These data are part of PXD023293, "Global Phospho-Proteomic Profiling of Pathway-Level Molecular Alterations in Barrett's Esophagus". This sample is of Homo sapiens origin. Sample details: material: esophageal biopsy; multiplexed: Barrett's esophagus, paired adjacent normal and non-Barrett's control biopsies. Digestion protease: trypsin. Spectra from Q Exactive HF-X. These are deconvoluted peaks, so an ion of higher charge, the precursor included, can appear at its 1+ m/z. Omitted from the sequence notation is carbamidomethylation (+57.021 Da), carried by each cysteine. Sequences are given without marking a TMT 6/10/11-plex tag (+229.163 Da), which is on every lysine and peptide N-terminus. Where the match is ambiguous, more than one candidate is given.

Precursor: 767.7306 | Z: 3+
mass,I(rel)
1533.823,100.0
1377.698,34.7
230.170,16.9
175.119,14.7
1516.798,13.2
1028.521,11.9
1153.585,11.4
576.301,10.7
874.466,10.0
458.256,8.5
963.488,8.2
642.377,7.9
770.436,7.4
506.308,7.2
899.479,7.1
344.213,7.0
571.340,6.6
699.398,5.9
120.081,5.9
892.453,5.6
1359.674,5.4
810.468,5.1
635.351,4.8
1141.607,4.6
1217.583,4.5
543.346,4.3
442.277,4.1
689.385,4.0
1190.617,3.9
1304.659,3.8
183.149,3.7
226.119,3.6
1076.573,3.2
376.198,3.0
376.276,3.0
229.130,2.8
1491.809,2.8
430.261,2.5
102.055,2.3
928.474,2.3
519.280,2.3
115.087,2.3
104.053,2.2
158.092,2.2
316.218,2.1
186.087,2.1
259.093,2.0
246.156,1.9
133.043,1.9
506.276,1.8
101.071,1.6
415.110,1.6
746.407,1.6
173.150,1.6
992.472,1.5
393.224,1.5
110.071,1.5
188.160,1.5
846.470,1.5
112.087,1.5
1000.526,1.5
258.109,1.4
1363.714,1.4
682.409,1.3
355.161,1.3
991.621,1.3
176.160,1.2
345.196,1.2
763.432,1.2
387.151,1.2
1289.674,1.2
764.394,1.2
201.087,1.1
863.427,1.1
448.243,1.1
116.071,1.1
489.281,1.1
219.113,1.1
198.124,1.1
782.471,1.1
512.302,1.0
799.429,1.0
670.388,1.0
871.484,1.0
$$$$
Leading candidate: AM(+15.99)AGLGQPLPQEELDAM(+15.99)IR
P(correct): 90%
Modified residues: oxidation on M2 and oxidation on M17
Molecular formula: C95[13C]4H166N25[15N]O32S2
Backbone bonds with an ion: 11 of 18
From protein: Calmodulin-like protein 5 (CALML5, Q9NZT1)
Stretches of unproven order: A1-M2, P8-L9, P10-Q11, E13-D15, A16-I18
Fragment ions:
- 175.119: y1 +R
- 506.276: y4 +AM(+15.99)I
- 863.427: y7 +ELD
- 992.472: y8 +E
- 1217.583: y10 +PQ
- 448.243: b2 +AM(+15.99)
- 519.280: b3 +A
- 576.301: b4 +G
- 689.385: b5 +L
- 746.407: b6 +G
- 874.466: b7 +Q
- 158.092: y1-NH3
- 442.277: y4-CH4SO
- 670.388: y6-CH4SO
- 799.429: y7-CH4SO
- 928.474: y8-CH4SO
- 1153.585: y10-CH4SO
- 1363.714: y12-CH4SO
- 512.302: b4-CH4SO
- 682.409: b6-CH4SO
- 810.468: b7-CH4SO
- 846.470: a7
- 101.071: imm. Q
- 102.055: imm. E
- 104.053: imm. M
- 112.087: imm. R-NH3
- 230.170: intact tag